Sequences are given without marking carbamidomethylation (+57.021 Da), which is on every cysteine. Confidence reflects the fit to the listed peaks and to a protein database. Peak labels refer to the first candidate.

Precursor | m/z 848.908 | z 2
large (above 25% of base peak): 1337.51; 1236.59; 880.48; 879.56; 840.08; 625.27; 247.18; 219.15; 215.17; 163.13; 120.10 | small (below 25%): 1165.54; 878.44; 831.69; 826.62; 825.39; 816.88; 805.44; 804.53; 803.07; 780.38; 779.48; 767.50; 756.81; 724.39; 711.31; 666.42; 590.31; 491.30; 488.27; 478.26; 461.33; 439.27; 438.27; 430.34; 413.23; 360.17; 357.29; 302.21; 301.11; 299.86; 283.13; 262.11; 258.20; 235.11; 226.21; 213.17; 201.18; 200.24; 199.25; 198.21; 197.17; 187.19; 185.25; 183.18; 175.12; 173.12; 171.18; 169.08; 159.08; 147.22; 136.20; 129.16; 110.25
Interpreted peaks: 175.12 [y1], 262.11 [y2], 478.26 [y4], 625.27 [y5], 724.39 [y6], 825.39 [y7], 413.23 [y7^2], 1165.54 [y10], 1236.59 [y11], 1337.51 [y12], 247.18 [b2], 360.17 [b3], 461.33 [b4], 219.15 [a2], 840.08 [precursor-H2O^2]
Best hit: FVITAN[Ammonia-loss]DQTVFSESR, probability 0.50; alternatively FVITANDQ[Ammonia-loss]TVFSESR, probability 0.25

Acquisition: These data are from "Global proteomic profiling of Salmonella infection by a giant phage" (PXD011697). enzyme=trypsin. Run on Orbitrap Fusion Lumos. Fragments were measured at unit resolution, so match them within 0.5 m/z.